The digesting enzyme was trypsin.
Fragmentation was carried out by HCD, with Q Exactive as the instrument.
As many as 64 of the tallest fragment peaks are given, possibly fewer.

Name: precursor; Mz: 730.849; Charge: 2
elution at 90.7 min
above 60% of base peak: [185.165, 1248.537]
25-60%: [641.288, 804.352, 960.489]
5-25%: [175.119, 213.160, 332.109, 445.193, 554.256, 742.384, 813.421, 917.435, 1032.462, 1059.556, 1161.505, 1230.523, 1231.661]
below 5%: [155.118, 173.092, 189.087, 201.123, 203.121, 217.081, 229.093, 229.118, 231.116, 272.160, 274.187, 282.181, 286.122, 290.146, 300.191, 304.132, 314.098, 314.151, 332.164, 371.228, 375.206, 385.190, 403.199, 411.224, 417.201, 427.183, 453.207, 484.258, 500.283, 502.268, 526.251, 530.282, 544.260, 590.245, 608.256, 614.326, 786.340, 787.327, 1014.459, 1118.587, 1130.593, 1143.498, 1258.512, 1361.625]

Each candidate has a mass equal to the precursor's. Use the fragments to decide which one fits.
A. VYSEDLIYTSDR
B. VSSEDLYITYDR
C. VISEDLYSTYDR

VISEDLYSTYDR, choice C. Match counts for b and y ions: 4 for A, 5 for B and 14 for C.

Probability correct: 99%
What each peak is:
  175.119 y1
  185.165 a2
  189.087 int ST
  201.123 int IS
  213.160 b2
  217.081 int SE
  229.118 int DL
  282.181 b3-H2O
  290.146 y2
  300.191 b3
  314.098 int SED-H2O
  332.109 int SED
  411.224 b4-H2O
  445.193 int ISED
  453.207 y3
  526.251 b5-H2O
  544.260 b5
  554.256 y4
  641.288 y5
  786.340 y6-H2O
  787.327 y6-NH3
  804.352 y6
  917.435 y7
  1014.459 y8-H2O
  1032.462 y8
  1143.498 y9-H2O
  1161.505 y9
  1230.523 y10-H2O
  1248.537 y10
  1361.625 y11
Likely co-fragmented peptide: VMTAVFAQNPEVR [z=2] - b2 231.116, y2 274.187, b3 332.164, b4 403.199, y4 500.283, b5 502.268, y5 614.326, y6 742.384, y7 813.421, y8 960.489, y9 1059.556, y10 1130.593